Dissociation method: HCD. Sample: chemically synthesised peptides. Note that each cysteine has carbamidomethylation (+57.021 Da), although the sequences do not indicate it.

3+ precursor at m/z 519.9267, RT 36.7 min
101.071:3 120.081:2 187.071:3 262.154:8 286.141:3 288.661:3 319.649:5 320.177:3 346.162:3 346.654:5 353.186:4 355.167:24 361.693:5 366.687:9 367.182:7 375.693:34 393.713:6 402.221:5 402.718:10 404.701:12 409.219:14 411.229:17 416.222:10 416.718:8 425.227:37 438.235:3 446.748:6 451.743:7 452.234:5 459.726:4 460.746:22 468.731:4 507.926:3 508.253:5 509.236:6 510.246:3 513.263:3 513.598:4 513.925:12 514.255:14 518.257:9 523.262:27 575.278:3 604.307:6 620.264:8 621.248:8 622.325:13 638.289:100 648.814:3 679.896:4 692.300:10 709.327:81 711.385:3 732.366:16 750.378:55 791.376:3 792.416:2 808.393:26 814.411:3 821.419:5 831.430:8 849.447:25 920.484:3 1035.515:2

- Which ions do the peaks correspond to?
  - y2, 262.15
- y3, 409.22
- y4, 523.26
- y5, 638.29
- y5(2+), 319.65
- y6, 709.33
- y6(2+), 355.17
- y7, 808.39
- y7(2+), 404.70
- y8(2+), 468.73
- b4, 509.24
- b5, 622.33
- b6, 750.38
- b6(2+), 375.69
- b7, 849.45
- b7(2+), 425.23
- b8, 920.48
- b8(2+), 460.75
- b9, 1035.52
- b9(2+), 518.26
- b10(2+), 575.28
- b11(2+), 648.81
- y6-NH3, 692.30
- y6-H2O(2+), 346.16
- y6-NH3(2+), 346.65
- y7-NH3, 791.38
- y8-H2O(2+), 459.73
- b5-H2O, 604.31
- b6-H2O, 732.37
- b6-H2O(2+), 366.69
- b6-NH3(2+), 367.18
- b7-H2O, 831.43
- b7-H2O(2+), 416.22
- b7-NH3(2+), 416.72
- b8-H2O(2+), 451.74
- b8-NH3(2+), 452.23
- precursor-H2O(3+), 513.93
- precursor-NH3(3+), 514.26
- internal-AD, 187.07
- internal-VAD, 286.14
- Imm-Q, 101.07
- Imm-F, 120.08

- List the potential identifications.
    EEHLLQVADNFSR	very strong, 99%

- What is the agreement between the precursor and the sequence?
  Calc. m/z 519.9267, error 0.0 ppm.